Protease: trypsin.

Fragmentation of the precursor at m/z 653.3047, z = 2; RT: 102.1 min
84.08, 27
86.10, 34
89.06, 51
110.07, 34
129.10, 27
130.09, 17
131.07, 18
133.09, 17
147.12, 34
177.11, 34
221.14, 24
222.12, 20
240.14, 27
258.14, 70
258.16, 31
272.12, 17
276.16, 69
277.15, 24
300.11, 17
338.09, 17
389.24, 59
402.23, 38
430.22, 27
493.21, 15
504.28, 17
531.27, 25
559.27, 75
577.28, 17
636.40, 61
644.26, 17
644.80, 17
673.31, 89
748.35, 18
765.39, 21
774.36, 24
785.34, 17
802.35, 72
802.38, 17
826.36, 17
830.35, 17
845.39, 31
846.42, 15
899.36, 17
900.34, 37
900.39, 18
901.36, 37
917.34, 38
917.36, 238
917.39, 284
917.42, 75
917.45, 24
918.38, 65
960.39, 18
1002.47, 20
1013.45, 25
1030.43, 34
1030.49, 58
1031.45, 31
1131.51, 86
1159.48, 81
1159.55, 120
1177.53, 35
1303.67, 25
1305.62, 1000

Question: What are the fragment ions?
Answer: 276.16 y2 +EK; 389.24 y3 +I; 430.22 b3 +RC[Carbamidomethyl]I; 559.27 b4 +E; 673.31 b5 +N; 802.35 b6 +E; 917.39 b7 +D; 1159.48 b9 +IE; 129.10 y1-H2O; 1131.51 y9-H2O; 300.11 b2-NH3; 899.36 b7-H2O; 900.34 b7-NH3; 1013.45 b8-NH3; 402.23 a3; 774.36 a6; 644.80 p-NH3^2; 1305.62 p

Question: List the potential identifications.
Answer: RC[Carbamidomethyl]IENEDIEK
Confidence in the match: 0.99

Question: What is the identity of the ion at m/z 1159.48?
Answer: m/z 1159.48 corresponds to b9, i.e. the first 9 residues (RCIENEDIE), charge 1+.

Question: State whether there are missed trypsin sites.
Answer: 1 missed, following R1.

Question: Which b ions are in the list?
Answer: b3, b4, b5, b6, b7 and b9.